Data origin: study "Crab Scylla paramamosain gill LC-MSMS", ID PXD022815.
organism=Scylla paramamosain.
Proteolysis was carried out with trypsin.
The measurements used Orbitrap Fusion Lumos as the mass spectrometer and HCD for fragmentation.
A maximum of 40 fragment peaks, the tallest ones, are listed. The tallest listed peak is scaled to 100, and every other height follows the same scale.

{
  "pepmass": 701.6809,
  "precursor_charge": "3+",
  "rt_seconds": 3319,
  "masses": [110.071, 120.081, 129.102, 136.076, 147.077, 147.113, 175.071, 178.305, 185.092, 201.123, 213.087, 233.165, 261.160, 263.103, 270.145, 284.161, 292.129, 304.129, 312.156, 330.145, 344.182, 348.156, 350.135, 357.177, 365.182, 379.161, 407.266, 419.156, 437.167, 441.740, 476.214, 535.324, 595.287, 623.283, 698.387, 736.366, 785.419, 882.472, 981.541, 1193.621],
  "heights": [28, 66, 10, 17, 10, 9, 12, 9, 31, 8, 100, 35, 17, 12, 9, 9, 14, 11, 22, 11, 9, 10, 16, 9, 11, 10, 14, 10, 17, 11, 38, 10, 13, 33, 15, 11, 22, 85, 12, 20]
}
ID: SSFDSSVTVPDVPSYQFIK (confidence 0.99)
Formula: C96H143N21O32
Precursor mass error: +0.0 ppm
Protein match: Tyrosinase copper-binding domain-containing protein (O3P69_015327, A0AAW0T6A2)
Position in protein: 545-563
Species: Scylla paramamosain
Residues the ladder does not order: F3-D4, S5-V9, P10-D11, F17-I18
Fragment assignments: 120.08 imm. F | 129.10 y1-H2O | 136.08 imm. Y | 147.08 a2 | 147.11 y1 | 175.07 b2 | 185.09 internal-PS | 201.12 internal-VT | 213.09 internal-PD | 233.17 internal-FI-CO | 261.16 internal-FI | 263.10 internal-FD | 284.16 internal-VPS | 292.13 internal-YQ | 304.13 b3-H2O | 312.16 internal-VPD | 330.15 internal-PSY-H2O | 348.16 internal-PSY | 350.14 internal-SFD | 379.16 internal-SYQ | 407.27 y3 | 419.16 b4-H2O | 437.17 b4 | 441.74 y7^2 | 476.21 internal-PSYQ | 535.32 y4 | 623.28 internal-PSYQF | 698.39 y5 | 736.37 internal-PSYQFI | 785.42 y6 | 882.47 y7 | 981.54 y8 | 1193.62 y10